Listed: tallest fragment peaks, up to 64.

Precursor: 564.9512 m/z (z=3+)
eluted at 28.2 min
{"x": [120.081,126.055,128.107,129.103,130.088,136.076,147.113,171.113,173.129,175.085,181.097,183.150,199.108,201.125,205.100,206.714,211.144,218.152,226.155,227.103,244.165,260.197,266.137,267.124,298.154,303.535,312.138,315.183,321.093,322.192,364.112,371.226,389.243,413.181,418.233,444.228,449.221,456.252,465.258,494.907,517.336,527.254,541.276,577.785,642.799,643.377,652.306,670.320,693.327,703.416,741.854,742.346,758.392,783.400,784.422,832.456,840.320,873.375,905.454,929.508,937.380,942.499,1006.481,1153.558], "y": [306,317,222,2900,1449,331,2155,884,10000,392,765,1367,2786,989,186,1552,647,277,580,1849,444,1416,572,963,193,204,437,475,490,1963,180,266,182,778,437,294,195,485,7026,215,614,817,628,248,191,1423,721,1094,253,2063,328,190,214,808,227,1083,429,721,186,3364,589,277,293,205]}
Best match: IPPTMFTM[Oxidation]DPKEAAK
Posterior probability: 99%
Precursor error: +3.2 ppm; Intensity explained: 25%; From protein: DNA-directed RNA polymerase subunit Rpo7 (rpo7, Q8U439); Residues: 13-27; Taxon: Pyrococcus furiosus; Residues the ladder does not order: T7-D9, P10-K11, E12-A13
Peak annotations: immonium F at 120.081 | y(1)-H2O at 129.103 | y(1)-NH3 at 130.088 | y(1) at 147.113 | a(2) at 183.150 | y(2)-NH3 at 201.125 | b(2) at 211.144 | y(2) at 218.152 | y(6)^2 at 322.192 | y(4) at 418.233 | y(13)^3 at 494.907 | y(14)^3 at 527.254 | y(11)^2 at 642.799 | y(6) at 643.377 | y(12)^2 at 693.327 | y(13)^2 at 741.854 | y(9) at 1006.481 | y(10) at 1153.558

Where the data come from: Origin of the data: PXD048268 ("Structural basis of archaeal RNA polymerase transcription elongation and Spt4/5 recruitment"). The sample comes from Pyrococcus furiosus. Conditions of this sample: material: His-tag affinity eluate from cell lysate; genotype: His-tagged rpoD (RNA polymerase subunit D); treatment: pulldown bait: His-tagged RNA polymerase; time: 12 hours growth; medium: half-strength SME with yeast extract, peptone, pyruvate; setting: 95 °C, anaerobic. The protein sample was treated with trypsin for digestion. The instrument used was Q Exactive HF.